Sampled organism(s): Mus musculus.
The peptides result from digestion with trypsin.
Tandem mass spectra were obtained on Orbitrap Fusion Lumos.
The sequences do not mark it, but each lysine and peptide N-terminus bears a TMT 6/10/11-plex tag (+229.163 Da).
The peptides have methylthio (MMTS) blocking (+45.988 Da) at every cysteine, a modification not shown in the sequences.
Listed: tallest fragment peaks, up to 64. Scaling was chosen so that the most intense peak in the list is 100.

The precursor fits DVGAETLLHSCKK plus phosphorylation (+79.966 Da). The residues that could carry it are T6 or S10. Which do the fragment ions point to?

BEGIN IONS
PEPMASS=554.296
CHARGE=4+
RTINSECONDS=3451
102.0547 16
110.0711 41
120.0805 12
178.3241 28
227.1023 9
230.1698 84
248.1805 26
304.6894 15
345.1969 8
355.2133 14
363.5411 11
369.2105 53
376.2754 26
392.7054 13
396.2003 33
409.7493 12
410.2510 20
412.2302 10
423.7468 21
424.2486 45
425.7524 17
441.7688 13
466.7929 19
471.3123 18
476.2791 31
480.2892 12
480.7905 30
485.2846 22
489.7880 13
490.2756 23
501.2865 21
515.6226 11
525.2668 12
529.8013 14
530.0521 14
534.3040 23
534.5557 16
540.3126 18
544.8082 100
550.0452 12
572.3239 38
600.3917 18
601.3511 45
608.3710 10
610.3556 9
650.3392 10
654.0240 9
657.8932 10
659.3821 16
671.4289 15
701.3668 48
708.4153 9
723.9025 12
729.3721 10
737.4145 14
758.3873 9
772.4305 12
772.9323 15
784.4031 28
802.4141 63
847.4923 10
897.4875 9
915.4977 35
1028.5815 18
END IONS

Site assignment: S10 (DVGAETLLHS[Phospho]CKK). Putting the modification on S10 matches y5+++ at 396.2003, b6 at 802.4141 and b7 at 915.4977; putting it on T6 does not.

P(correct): 0.99
Assigned peaks: 102.0547: imm(E), 110.0711: imm(H), 230.1698: whole tag, 345.1969: b1, 376.2754: y1, 396.2003: y5+++, 441.7688: y3++, 476.2791: y4-H3PO4++, 501.2865: b3, 525.2668: y4++, 529.8013: precursor-H3PO4++++, 530.0521: precursor-H3PO4++++ isotope, 544.8082: y5-H3PO4++, 572.3239: b4, 601.3511: y6-H3PO4++, 650.3392: y6++, 657.8932: y7-H3PO4++, 701.3668: b5, 708.4153: y8-H3PO4++, 772.9323: y9-H3PO4++, 784.4031: b6-H2O, 802.4141: b6, 897.4875: b7-H2O, 915.4977: b7, 1028.5815: b8